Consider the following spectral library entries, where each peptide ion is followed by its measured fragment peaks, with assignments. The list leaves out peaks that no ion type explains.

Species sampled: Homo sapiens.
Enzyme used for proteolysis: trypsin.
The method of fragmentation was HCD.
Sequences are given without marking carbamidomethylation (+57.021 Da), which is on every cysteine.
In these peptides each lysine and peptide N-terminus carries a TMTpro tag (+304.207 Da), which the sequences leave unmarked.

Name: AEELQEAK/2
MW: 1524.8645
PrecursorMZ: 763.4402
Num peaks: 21
305.215 44 tag ion
348.257 17 a1
376.252 53 b1
451.320 72 y1
477.300 9 a2
505.294 50 b2
522.357 66 y2
606.343 20 a3
634.334 100 b3
651.399 51 y3
719.429 15 a4
747.420 66 b4
754.435 14 p-18^2
779.457 48 y4
847.486 16 a5
875.478 71 b5
892.545 30 y5
1004.520 77 b6
1021.584 18 y6
1075.558 44 b7
1150.626 22 y7
Confidence: very high

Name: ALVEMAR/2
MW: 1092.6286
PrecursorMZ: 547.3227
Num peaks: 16
112.087 11 imm R-17
158.092 21 y1-17
175.119 100 y1
229.130 18 y2-17
246.156 10 y2
305.215 19 tag ion
342.202 11 int. LVE
360.170 11 y3-17
376.253 27 b1
377.196 47 y3
489.337 35 b2
506.239 9 y4
588.405 35 b3
605.306 9 y5
717.447 69 b4
848.489 14 b5
Confidence: very high

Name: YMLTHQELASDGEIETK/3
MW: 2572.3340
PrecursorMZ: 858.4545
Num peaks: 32
110.071 73 imm H
258.109 9 int. QE
266.125 10 int. HQ
305.216 8 tag ion
371.193 5 int. QEL
451.321 25 y1
466.753 10 b5-18^2
468.279 16 b1
475.759 24 b5^2
539.788 62 b6^2
552.368 39 y2
595.796 7 b7-17^2
599.319 25 b2
604.308 100 b7^2
660.851 28 b8^2
663.400 7 y3-18
681.411 37 y3
696.370 14 b9^2
712.403 35 b3
794.495 22 y4
795.433 19 b4-18
797.392 6 b11^2
813.450 61 b4
890.430 7 b13^2
922.519 9 a5
923.535 7 y5
950.511 16 b5
980.559 19 y6
1095.586 10 y7
1182.619 16 y8
1207.608 6 b7
1253.654 12 y9
Confidence: very high